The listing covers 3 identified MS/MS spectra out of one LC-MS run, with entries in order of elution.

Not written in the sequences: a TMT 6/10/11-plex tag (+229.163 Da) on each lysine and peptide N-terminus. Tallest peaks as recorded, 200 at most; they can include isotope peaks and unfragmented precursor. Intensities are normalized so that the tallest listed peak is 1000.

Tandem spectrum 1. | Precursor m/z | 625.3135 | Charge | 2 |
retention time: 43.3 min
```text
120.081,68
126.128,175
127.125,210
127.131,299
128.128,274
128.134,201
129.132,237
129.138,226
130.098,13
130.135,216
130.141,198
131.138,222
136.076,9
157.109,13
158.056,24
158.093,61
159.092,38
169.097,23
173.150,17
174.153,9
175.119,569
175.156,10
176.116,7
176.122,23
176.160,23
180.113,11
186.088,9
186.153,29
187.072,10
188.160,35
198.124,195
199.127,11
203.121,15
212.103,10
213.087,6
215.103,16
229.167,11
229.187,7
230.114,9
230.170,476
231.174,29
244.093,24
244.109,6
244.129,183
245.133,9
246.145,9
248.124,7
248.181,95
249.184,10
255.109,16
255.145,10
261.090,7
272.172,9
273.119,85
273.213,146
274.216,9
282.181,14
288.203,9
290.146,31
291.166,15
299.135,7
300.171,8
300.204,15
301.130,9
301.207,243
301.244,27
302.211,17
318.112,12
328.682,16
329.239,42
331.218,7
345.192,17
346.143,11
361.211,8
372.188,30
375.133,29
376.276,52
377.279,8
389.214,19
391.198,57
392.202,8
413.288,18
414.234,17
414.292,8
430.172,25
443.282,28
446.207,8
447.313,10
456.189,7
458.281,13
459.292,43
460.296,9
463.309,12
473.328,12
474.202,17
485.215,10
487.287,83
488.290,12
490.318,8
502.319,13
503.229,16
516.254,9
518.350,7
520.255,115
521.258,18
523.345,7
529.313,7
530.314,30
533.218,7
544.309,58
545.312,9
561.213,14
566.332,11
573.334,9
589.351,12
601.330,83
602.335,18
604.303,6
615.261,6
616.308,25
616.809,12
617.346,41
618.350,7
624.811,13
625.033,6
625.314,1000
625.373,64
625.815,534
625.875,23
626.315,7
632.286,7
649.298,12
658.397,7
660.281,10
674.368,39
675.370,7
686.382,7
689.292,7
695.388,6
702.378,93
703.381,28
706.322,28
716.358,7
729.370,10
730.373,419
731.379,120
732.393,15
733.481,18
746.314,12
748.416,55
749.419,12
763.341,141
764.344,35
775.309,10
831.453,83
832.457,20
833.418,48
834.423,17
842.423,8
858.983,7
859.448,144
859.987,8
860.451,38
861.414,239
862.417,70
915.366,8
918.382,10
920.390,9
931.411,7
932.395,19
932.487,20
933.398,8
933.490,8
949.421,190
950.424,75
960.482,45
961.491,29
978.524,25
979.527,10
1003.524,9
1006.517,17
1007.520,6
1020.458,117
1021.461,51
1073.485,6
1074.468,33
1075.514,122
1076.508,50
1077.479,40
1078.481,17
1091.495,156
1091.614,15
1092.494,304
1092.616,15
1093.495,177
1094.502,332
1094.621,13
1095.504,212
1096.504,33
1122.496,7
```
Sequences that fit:
1. AWGGEMVDR	very high
Chemical formula: C51[13C]4H85N14[15N]O16S; Stretches of unproven order: none
Fragment matches:
- y1 +R, 175.119
- y2 +D, 290.146
- y3 +V, 389.214
- y4 +M, 520.255
- y5 +E, 649.298
- y6 +G, 706.322
- y7 +G, 763.341
- y8 +W, 949.421
- b1 +A, 301.207
- b2 +W, 487.287
- b3 +G, 544.309
- b4 +G, 601.330
- b5 +E, 730.373
- b6 +M, 861.414
- b7 +V, 960.482
- b8 +D, 1075.514
- y1-H2O, 157.109
- y1-NH3, 158.093
- y2-NH3, 273.119
- y3-NH3, 372.188
- y4-NH3, 503.229
- y6-NH3, 689.292
- y7-NH3, 746.314
- y8-H2O, 931.411
- y8-NH3, 932.395
- a1, 273.213
- a2, 459.292
- a4, 573.334
- a5, 702.378
- a6, 833.418
- a7, 932.487
- precursor-H2O++, 616.308
- precursor++, 625.314
- int GE, 187.072
- int VD, 215.103
- int GGE, 244.093
- int WG, 244.109
- int EM, 261.090
- int WGG, 301.130
- int GEM, 318.112
- int MVD, 346.143
- int GGEM, 375.133
- int WGGE, 430.172
- immonium W, 159.092
- cleaved tag, 230.170
- tag reporter, 126.128
- tag reporter, 127.125
- tag reporter, 127.131
- tag reporter, 128.128
- tag reporter, 128.134
- tag reporter, 129.132
- tag reporter, 129.138
- tag reporter, 130.135
- tag reporter, 130.141
- tag reporter, 131.138
- y1 isotope, 176.122
- cleaved tag isotope, 231.174
- a1 isotope, 274.216
- b1 isotope, 302.211
- a2 isotope, 460.296
- b2 isotope, 488.290
- y4 isotope, 521.258
- b3 isotope, 545.312
- b4 isotope, 602.335
- precursor-H2O++ isotope, 616.809
- precursor++ isotope, 625.815
- precursor++ 2nd isotope, 626.315
- a5 isotope, 703.381
- b5 isotope, 731.379
- y7 isotope, 764.344
- a6 isotope, 834.423
- b6 isotope, 862.417
- y8-NH3 isotope, 933.398
- a7 isotope, 933.490
- y8 isotope, 950.424
- b7 isotope, 961.491

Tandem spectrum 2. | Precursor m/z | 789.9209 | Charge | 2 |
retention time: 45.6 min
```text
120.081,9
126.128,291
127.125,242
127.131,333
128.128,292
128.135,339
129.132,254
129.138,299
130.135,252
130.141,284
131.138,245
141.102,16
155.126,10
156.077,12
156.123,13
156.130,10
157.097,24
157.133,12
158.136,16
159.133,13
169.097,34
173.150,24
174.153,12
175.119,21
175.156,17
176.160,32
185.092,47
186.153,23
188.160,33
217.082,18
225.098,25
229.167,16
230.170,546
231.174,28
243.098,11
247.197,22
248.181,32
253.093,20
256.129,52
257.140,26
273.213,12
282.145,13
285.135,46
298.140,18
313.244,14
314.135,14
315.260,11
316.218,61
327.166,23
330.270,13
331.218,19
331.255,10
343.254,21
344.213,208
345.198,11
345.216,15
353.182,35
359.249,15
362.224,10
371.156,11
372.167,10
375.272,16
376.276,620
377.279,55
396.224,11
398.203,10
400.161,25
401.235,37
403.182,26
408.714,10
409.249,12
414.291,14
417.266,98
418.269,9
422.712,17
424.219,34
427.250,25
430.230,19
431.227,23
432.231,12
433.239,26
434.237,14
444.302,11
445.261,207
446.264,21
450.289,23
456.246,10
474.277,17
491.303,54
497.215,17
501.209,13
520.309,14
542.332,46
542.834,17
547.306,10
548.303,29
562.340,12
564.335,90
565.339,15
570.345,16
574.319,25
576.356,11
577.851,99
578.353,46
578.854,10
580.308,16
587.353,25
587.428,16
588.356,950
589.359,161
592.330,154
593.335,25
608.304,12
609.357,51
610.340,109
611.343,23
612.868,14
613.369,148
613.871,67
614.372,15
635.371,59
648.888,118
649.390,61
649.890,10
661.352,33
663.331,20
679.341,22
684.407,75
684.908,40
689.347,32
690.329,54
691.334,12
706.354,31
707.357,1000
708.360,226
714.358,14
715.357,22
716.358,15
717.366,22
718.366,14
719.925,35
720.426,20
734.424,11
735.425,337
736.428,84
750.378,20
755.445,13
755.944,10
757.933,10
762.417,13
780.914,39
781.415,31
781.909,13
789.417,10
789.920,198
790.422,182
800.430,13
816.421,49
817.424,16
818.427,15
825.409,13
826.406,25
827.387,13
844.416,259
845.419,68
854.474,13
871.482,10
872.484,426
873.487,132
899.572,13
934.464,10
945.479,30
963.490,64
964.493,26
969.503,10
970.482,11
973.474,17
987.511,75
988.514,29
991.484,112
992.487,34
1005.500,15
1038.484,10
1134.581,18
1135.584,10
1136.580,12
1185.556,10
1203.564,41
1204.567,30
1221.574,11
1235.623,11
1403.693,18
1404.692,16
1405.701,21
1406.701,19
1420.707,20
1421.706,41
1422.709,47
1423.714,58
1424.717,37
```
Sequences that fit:
1. NTFDHFPDK	very high
Chemical formula: C67[13C]8H109N15[15N]2O20; Stretches of unproven order: none
Fragment matches:
- y1 +K, 376.276
- y2 +D, 491.303
- y3 +P, 588.356
- y4 +F, 735.425
- y5 +H, 872.484
- y6 +D, 987.511
- y7 +F, 1134.581
- y8 +T, 1235.623
- b1 +N, 344.213
- b2 +T, 445.261
- b3 +F, 592.330
- b4 +D, 707.357
- b5 +H, 844.416
- b5++, 422.712
- b6 +F, 991.484
- b8 +PD, 1203.564
- y1-NH3, 359.249
- y2-NH3, 474.277
- y3-H2O, 570.345
- y5-H2O, 854.474
- y6-H2O, 969.503
- y6-NH3, 970.482
- b2-H2O, 427.250
- b3-H2O, 574.319
- b4-H2O, 689.347
- b4-NH3, 690.329
- b5-H2O, 826.406
- b5-NH3, 827.387
- b6-H2O, 973.474
- b8-H2O, 1185.556
- a1, 316.218
- a2, 417.266
- a3, 564.335
- a5, 816.421
- a6, 963.490
- precursor-H2O++, 780.914
- precursor++, 789.920
- int DH-CO, 225.098
- int DH, 253.093
- int HF-CO, 257.140
- int HF, 285.135
- int FDH, 400.161
- int DHFP, 497.215
- int TFDH, 501.209
- immonium F, 120.081
- cleaved tag, 230.170
- tag reporter, 126.128
- tag reporter, 127.125
- tag reporter, 127.131
- tag reporter, 128.128
- tag reporter, 128.135
- tag reporter, 129.132
- tag reporter, 129.138
- tag reporter, 130.135
- tag reporter, 130.141
- tag reporter, 131.138
- cleaved tag isotope, 231.174
- b1 isotope, 345.216
- y1 isotope, 377.279
- a2 isotope, 418.269
- b2 isotope, 446.264
- a3 isotope, 565.339
- y3 isotope, 589.359
- b3 isotope, 593.335
- b4-NH3 isotope, 691.334
- b4 isotope, 708.360
- y4 isotope, 736.428
- precursor-H2O++ isotope, 781.415
- precursor++ isotope, 790.422
- a5 isotope, 817.424
- a5 2nd isotope, 818.427
- b5 isotope, 845.419
- y5 isotope, 873.487
- a6 isotope, 964.493
- y6 isotope, 988.514
- b6 isotope, 992.487
- y7 isotope, 1135.584
- y7 2nd isotope, 1136.580
- b8 isotope, 1204.567

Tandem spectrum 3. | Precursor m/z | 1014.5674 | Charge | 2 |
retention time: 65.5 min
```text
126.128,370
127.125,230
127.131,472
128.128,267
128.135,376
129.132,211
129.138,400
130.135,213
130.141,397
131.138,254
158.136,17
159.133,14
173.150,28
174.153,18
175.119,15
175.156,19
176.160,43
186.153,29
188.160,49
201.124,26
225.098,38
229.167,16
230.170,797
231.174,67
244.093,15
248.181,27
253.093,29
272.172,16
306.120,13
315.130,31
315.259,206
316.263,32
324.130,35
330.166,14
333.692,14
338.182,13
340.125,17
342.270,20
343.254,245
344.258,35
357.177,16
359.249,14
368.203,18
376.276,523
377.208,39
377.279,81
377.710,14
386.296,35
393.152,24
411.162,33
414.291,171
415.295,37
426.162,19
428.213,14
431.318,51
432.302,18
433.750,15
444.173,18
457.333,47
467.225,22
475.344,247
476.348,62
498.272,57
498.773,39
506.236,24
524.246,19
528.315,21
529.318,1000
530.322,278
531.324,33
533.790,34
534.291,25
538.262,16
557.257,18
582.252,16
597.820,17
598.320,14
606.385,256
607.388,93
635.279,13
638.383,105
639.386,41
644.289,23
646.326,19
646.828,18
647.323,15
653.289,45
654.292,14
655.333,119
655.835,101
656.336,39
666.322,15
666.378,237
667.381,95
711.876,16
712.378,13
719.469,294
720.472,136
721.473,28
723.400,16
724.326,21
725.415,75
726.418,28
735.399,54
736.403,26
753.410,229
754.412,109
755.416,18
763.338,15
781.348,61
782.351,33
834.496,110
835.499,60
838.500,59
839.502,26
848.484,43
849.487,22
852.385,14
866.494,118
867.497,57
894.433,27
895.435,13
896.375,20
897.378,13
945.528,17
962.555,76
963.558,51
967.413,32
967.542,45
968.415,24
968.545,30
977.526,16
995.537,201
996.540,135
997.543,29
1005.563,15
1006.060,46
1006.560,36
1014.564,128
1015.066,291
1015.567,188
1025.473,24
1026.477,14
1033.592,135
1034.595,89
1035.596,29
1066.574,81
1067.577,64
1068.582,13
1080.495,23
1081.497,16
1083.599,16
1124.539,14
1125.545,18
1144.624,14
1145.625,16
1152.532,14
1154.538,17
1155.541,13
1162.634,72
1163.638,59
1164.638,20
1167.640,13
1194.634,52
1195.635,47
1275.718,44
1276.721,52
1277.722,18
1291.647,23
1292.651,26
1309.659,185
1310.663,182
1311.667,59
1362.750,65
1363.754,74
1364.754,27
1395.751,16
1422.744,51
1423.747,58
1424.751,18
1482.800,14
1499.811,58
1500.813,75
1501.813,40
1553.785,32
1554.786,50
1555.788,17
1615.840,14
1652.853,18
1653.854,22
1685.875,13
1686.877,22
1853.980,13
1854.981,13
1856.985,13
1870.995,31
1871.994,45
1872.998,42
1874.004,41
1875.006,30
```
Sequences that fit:
1. IADHSLEAQDIMVK	very high
Chemical formula: C83[13C]8H152N20[15N]2O27S; Stretches of unproven order: none
Fragment matches:
- y1 +K, 376.276
- y2 +V, 475.344
- y3 +M, 606.385
- y4 +I, 719.469
- y5 +D, 834.496
- y6 +Q, 962.555
- y7 +A, 1033.592
- y8 +E, 1162.634
- y9 +L, 1275.718
- y10 +S, 1362.750
- y11 +H, 1499.811
- y13 +AD, 1685.875
- b1 +I, 343.254
- b2 +A, 414.291
- b3 +D, 529.318
- b4 +H, 666.378
- b5 +S, 753.410
- b6 +L, 866.494
- b7 +E, 995.537
- b7++, 498.272
- b8 +A, 1066.574
- b8++, 533.790
- b9 +Q, 1194.634
- b9++, 597.820
- b10 +D, 1309.659
- b10++, 655.333
- b11 +I, 1422.744
- b11++, 711.876
- b12 +M, 1553.785
- b13 +V, 1652.853
- y1-NH3, 359.249
- y2-H2O, 457.333
- y6-NH3, 945.528
- y8-H2O, 1144.624
- b5-H2O, 735.399
- b6-H2O, 848.484
- b7-H2O, 977.526
- b10-H2O, 1291.647
- b10-H2O++, 646.326
- a1, 315.259
- a2, 386.296
- a4, 638.383
- a5, 725.415
- a6, 838.500
- a7, 967.542
- precursor-H2O++, 1005.563
- precursor-NH3++, 1006.060
- precursor++, 1014.564
- int SL, 201.124
- int HS, 225.098
- int QD, 244.093
- int DH, 253.093
- int AQD, 315.130
- int ADH, 324.130
- int SLE, 330.166
- int HSL, 338.182
- int DHS, 340.125
- int QDI, 357.177
- int ADHS, 411.162
- int AQDI, 428.213
- int EAQD, 444.173
- int HSLE, 467.225
- cleaved tag, 230.170
- tag reporter, 126.128
- tag reporter, 127.125
- tag reporter, 127.131
- tag reporter, 128.128
- tag reporter, 128.135
- tag reporter, 129.132
- tag reporter, 129.138
- tag reporter, 130.135
- tag reporter, 130.141
- tag reporter, 131.138
- cleaved tag isotope, 231.174
- a1 isotope, 316.263
- b1 isotope, 344.258
- y1 isotope, 377.279
- b2 isotope, 415.295
- y2 isotope, 476.348
- b7++ isotope, 498.773
- b3 isotope, 530.322
- b3 2nd isotope, 531.324
- b8++ isotope, 534.291
- b9++ isotope, 598.320
- y3 isotope, 607.388
- a4 isotope, 639.386
- b10-H2O++ isotope, 646.828
- b10++ isotope, 655.835
- b10++ 2nd isotope, 656.336
- b4 isotope, 667.381
- b11++ isotope, 712.378
- y4 isotope, 720.472
- y4 2nd isotope, 721.473
- a5 isotope, 726.418
- b5-H2O isotope, 736.403
- b5 isotope, 754.412
- b5 2nd isotope, 755.416
- y5 isotope, 835.499
- a6 isotope, 839.502
- b6-H2O isotope, 849.487
- b6 isotope, 867.497
- y6 isotope, 963.558
- a7 isotope, 968.545
- b7 isotope, 996.540
- b7 2nd isotope, 997.543
- precursor-NH3++ isotope, 1006.560
- precursor++ isotope, 1015.066
- precursor++ 2nd isotope, 1015.567
- y7 isotope, 1034.595
- y7 2nd isotope, 1035.596
- b8 isotope, 1067.577
- b8 2nd isotope, 1068.582
- y8-H2O isotope, 1145.625
- y8 isotope, 1163.638
- y8 2nd isotope, 1164.638
- b9 isotope, 1195.635
- y9 isotope, 1276.721
- y9 2nd isotope, 1277.722
- b10-H2O isotope, 1292.651
- b10 isotope, 1310.663
- b10 2nd isotope, 1311.667
- y10 isotope, 1363.754
- y10 2nd isotope, 1364.754
- b11 isotope, 1423.747
- b11 2nd isotope, 1424.751
- y11 isotope, 1500.813
- y11 2nd isotope, 1501.813
- b12 isotope, 1554.786
- b12 2nd isotope, 1555.788
- b13 isotope, 1653.854
- y13 isotope, 1686.877

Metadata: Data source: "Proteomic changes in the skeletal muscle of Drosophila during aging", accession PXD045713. The sample was obtained from Drosophila melanogaster. Protease for the digest: trypsin. Fragmentation was carried out by HCD, with Orbitrap Fusion as the instrument.